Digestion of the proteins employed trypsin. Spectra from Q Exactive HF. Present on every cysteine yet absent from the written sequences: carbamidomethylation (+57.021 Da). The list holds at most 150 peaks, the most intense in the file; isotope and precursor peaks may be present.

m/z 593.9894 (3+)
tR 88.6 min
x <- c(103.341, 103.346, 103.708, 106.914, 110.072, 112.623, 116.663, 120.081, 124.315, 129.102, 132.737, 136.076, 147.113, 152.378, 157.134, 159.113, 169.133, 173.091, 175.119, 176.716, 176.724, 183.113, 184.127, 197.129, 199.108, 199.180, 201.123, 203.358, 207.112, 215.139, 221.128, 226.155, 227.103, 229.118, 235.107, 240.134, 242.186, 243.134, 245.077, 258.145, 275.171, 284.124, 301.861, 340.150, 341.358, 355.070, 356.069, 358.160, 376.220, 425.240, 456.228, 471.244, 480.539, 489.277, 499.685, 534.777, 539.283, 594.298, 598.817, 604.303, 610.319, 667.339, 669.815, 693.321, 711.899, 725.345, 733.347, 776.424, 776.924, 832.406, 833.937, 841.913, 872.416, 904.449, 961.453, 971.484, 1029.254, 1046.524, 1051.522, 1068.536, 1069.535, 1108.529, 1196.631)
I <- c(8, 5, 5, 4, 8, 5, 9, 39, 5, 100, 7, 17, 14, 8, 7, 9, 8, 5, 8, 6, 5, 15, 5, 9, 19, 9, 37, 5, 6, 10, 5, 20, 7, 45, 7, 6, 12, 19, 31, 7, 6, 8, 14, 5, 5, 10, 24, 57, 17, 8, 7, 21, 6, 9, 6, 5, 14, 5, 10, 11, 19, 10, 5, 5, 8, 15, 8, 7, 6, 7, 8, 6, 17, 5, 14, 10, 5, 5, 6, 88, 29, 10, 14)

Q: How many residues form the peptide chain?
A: It has 15 residues.

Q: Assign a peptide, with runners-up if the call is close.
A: IDELIKPVFDAYTQK
How sure: almost certain
Other contenders: none close

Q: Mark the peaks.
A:
m/z 129.102: y1-H2O
m/z 1068.536: y9
m/z 358.160: b3
m/z 229.118: b2
m/z 120.081: Imm-F
m/z 201.123: a2
m/z 245.077: internal-DE
m/z 1069.535: y9 isotope
m/z 471.244: b4
m/z 226.155: internal-KP
m/z 243.134: internal-EL
m/z 610.319: y5
m/z 376.220: y3
m/z 136.076: Imm-Y
m/z 872.416: y7
m/z 725.345: y6
m/z 539.283: y4
m/z 147.113: y1
m/z 1196.631: y10
m/z 242.186: internal-IK
m/z 971.484: y8
m/z 215.139: internal-EL-CO
m/z 598.817: y10 2+
m/z 197.129: internal-PV
m/z 833.937: y14 2+
m/z 711.899: y12 2+
m/z 169.133: internal-PV-CO
m/z 258.145: y2-NH3
m/z 776.424: y13 2+
m/z 235.107: internal-AY
m/z 776.924: y13 2+ isotope
m/z 275.171: y2
m/z 207.112: internal-AY-CO
m/z 693.321: internal-PVFDAY
m/z 340.150: b3-H2O

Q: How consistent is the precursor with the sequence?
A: Error in ppm: +0.5 (calculated m/z 593.9891).

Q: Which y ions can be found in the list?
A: y1, y2, y3, y4, y5, y6, y7, y8, y9, y10, y12, y13 and y14.